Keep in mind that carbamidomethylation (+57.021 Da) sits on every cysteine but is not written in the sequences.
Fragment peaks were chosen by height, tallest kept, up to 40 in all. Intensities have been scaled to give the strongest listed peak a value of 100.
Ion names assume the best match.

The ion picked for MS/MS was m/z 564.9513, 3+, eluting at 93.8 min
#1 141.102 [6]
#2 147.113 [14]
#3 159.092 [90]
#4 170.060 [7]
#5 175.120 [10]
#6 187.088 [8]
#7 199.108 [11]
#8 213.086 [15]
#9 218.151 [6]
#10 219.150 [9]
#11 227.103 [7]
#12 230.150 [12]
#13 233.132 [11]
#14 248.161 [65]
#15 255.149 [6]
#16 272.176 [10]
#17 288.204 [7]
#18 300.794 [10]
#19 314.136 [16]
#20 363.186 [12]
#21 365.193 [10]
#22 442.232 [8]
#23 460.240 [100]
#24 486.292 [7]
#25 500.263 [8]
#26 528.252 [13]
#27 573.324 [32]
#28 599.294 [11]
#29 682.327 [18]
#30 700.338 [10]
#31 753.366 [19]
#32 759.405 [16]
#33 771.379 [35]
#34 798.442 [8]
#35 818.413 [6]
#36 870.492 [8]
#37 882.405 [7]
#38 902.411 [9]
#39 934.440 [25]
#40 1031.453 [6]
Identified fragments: 147.113 [y1], 248.161 [y2], 363.186 [y3], 460.240 [y4], 573.324 [y5], 759.405 [y6], 365.193 [b4], 528.252 [b5], 599.294 [b6], 700.338 [b7], 771.379 [b8], 934.440 [b9], 230.150 [y2-H2O], 442.232 [y4-H2O], 682.327 [b7-H2O], 753.366 [b8-H2O], 500.263 [a5], 213.086 [internal-PD], 314.136 [internal-PDT], 159.092 [immonium W]
Proposed sequence: AGVHYATAYWLPDTK
ID confidence: confident, 99%
PTMs: none; Formula: C80H113N19O22; Calculated monoisotopic mass: 1691.8308 Da; Mass error: +0.8 ppm; Backbone bonds with an ion: 11 of 14; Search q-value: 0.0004; From protein: Phospholipase B-like 1 (Plbd1, Q5U2V4); Residues: 39-53; Organism: Rattus norvegicus; Neutral mass: 1691.832 Da; Cleavage: one end was not made by the enzyme

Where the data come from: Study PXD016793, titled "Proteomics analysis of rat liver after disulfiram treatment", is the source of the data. Species: Rattus norvegicus. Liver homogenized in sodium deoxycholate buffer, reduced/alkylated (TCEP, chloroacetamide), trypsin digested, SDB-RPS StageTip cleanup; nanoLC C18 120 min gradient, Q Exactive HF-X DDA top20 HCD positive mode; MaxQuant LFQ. The sample: strain: Sprague-Dawley; material: liver; treatment: none (standard diet alone); dose: 0 mg/kg body weight; medium: standard diet; time: 12 weeks. The protease used was trypsin. Frag. method: HCD.